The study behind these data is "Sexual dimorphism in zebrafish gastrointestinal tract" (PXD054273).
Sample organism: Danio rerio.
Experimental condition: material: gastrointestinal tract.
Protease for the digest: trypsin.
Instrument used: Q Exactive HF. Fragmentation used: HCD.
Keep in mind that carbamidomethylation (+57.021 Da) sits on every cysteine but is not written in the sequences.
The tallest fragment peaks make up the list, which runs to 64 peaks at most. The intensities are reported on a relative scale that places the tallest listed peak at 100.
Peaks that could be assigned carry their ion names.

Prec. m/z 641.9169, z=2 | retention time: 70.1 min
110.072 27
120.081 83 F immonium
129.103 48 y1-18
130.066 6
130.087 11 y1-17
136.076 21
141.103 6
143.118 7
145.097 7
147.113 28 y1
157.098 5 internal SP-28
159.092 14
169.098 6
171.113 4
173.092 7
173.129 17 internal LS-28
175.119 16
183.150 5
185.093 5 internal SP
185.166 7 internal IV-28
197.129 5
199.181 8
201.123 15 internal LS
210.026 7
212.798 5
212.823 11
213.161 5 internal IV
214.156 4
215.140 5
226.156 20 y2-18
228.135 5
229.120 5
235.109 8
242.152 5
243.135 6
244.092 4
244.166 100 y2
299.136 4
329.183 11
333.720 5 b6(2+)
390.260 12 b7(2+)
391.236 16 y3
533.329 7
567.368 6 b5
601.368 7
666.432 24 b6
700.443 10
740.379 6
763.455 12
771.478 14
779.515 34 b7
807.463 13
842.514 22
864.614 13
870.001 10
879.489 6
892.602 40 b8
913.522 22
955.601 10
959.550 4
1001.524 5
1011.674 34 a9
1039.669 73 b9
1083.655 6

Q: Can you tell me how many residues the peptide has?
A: 11 residues in total.

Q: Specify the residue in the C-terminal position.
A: Lysine, symbol K.

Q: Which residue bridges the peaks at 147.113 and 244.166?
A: The gap equals 97.053 and corresponds to proline (P), which has a residue mass of 97.053.

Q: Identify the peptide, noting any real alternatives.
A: RLSPIVILFPK
Chance of being right: 0.99

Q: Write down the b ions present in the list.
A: b5, b6, b7, b8 and b9.

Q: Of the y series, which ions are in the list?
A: y1, y2 and y3.

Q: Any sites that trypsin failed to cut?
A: It contains 1, located after R1.